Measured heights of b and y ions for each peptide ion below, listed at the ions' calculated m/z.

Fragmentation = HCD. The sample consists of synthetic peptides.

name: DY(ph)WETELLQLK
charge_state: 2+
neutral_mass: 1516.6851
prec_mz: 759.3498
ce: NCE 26
mz: [147.11, 260.20, 359.06, 388.26, 501.34, 545.14, 580.32, 614.42, 674.19, 743.47, 775.23, 844.51, 904.28, 973.56, 1017.36, 1130.44, 1159.64, 1258.50, 1371.59]
intensity: [15, 23, 100, 27, 28, 48, 6, 35, 24, 32, 9, 79, 10, 59, 13, 10, 66, 3, 4]
label: ["y1", "y2", "b2", "y3", "y4", "b3", "y9++", "y5", "b4", "y6", "b5", "y7", "b6", "y8", "b7", "b8", "y9", "b9", "b10"]

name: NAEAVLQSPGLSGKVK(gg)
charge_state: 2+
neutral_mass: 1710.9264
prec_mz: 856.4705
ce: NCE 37
mz: [186.09, 315.13, 386.17, 450.27, 485.24, 488.32, 545.34, 598.32, 614.36, 632.37, 745.46, 802.48, 899.53, 986.56, 1114.62, 1227.71, 1326.77, 1397.81]
intensity: [68, 67, 84, 3, 23, 14, 27, 5, 2, 34, 9, 16, 100, 52, 10, 25, 6, 4]
label: ["b2", "b3", "b4", "y8++", "b5", "y3", "y4", "b6", "y11++", "y5", "y6", "y7", "y8", "y9", "y10", "y11", "y12", "y13"]

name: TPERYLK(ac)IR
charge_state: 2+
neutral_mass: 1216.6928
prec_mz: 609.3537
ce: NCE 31
mz: [175.12, 199.11, 288.20, 324.16, 445.78, 458.31, 465.76, 484.25, 510.30, 522.30, 558.83, 571.39, 734.46, 760.40, 930.50, 1043.59]
intensity: [96, 15, 6, 4, 100, 16, 28, 17, 14, 3, 48, 30, 66, 21, 44, 36]
label: ["y1", "b2", "y2", "b5++", "y6++", "y3", "b7++", "b4", "y7++", "b8++", "y8++", "y4", "y5", "b6", "b7", "b8"]

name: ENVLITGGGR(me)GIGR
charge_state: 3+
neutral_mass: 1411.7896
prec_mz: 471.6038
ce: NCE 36
mz: [175.12, 232.14, 244.09, 343.16, 343.71, 372.22, 402.25, 422.74, 479.28, 535.83, 585.36, 642.38, 670.38, 727.40, 844.47]
intensity: [10, 3, 31, 9, 1, 16, 11, 76, 100, 77, 23, 4, 3, 2, 4]
label: ["y1", "y2", "b2", "b3", "y7++", "y8++", "y4", "y9++", "y10++", "y11++", "y12++", "y13++", "b6", "b7", "y9"]

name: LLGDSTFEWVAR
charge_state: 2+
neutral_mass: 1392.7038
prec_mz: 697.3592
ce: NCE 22
mz: [175.12, 227.18, 246.16, 284.20, 345.22, 399.22, 486.26, 498.25, 531.30, 584.28, 587.30, 640.82, 660.35, 734.37, 807.41, 863.41, 908.46, 995.49, 1049.49, 1110.52, 1148.56, 1167.54, 1219.60, 1280.63]
intensity: [6, 70, 18, 10, 12, 21, 7, 1, 18, 11, 6, 30, 19, 4, 24, 5, 17, 22, 3, 9, 4, 100, 2, 4]
label: ["y1", "b2", "y2", "b3", "y3", "b4", "b5", "y8++", "y4", "y10++", "b6", "y11++", "y5", "b7", "y6", "b8", "y7", "y8", "b9", "y9", "b10", "y10", "b11", "y11"]

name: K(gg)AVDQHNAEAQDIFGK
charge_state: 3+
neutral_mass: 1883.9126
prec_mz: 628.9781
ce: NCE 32
mz: [147.11, 204.13, 314.18, 351.20, 397.20, 413.25, 454.22, 464.29, 489.74, 528.28, 554.26, 579.31, 589.78, 615.30, 653.81, 656.34, 679.33, 707.37, 711.32, 736.84, 767.87, 778.41, 786.38, 793.40, 821.89, 907.45, 978.48, 1092.53, 1107.52, 1229.59, 1421.64]
intensity: [33, 85, 30, 100, 35, 35, 50, 41, 20, 29, 19, 30, 15, 42, 8, 29, 24, 26, 58, 37, 11, 66, 93, 13, 61, 52, 66, 65, 5, 12, 5]
label: ["y1", "y2", "b2", "y3", "b6++", "b3", "b7++", "y4", "b8++", "b4", "b9++", "y5", "b10++", "y11++", "b11++", "b5", "y12++", "y6", "b12++", "y13++", "b13++", "y7", "y14++", "b6", "y15++", "y8", "b8", "y10", "b9", "y11", "b12"]